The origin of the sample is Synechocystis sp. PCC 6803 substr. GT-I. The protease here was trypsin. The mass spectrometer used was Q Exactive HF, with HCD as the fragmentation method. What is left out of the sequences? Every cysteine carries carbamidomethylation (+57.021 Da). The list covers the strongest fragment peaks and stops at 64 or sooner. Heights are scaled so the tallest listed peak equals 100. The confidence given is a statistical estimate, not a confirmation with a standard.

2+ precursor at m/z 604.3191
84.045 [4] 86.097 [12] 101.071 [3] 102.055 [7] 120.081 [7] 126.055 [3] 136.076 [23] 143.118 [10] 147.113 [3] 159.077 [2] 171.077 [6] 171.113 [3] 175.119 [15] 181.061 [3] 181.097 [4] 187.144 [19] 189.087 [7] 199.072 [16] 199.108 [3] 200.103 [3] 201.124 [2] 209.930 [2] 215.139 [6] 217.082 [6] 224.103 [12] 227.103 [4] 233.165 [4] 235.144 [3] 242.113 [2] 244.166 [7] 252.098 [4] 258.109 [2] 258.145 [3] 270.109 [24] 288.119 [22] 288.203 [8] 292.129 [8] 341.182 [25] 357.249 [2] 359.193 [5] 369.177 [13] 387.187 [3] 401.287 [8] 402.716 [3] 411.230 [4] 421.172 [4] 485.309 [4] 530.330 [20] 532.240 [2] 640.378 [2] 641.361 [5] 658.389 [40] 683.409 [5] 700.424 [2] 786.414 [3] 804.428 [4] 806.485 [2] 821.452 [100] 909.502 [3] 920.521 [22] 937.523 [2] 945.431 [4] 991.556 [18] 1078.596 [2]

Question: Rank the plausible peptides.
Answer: ESAVYQEILR
Estimated confidence: 0.99
Lower-ranked matches: n/a

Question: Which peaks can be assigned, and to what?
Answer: 175.119 -> y1 +R; 288.203 -> y2 +L; 401.287 -> y3 +I; 530.330 -> y4 +E; 658.389 -> y5 +Q; 821.452 -> y6 +Y; 411.230 -> y6^2; 920.521 -> y7 +V; 991.556 -> y8 +A; 1078.596 -> y9 +S; 217.082 -> b2 +ES; 288.119 -> b3 +A; 387.187 -> b4 +V; 640.378 -> y5-18; 641.361 -> y5-17; 804.428 -> y6-17; 402.716 -> y6-17^2; 199.072 -> b2-18; 270.109 -> b3-18; 369.177 -> b4-18; 532.240 -> b5-18; 102.055 -> a1; 189.087 -> a2; 359.193 -> a4; 143.118 -> int(AV-28); 159.077 -> int(SA); 171.113 -> int(AV); 258.109 -> int(QE); 258.145 -> int(SAV); 292.129 -> int(YQ); 421.172 -> int(YQE); 84.045 -> imm(E-18); 86.097 -> imm(L/I); 101.071 -> imm(Q); 136.076 -> imm(Y)

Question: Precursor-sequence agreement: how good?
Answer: The calculated m/z equals 604.3195; accordingly, the error equals -0.7 ppm.

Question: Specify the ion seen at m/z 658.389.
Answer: The peak at m/z 658.389 belongs to y5, i.e. the last 5 residues (QEILR), charge 1+.

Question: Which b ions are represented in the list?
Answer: b2, b3 and b4.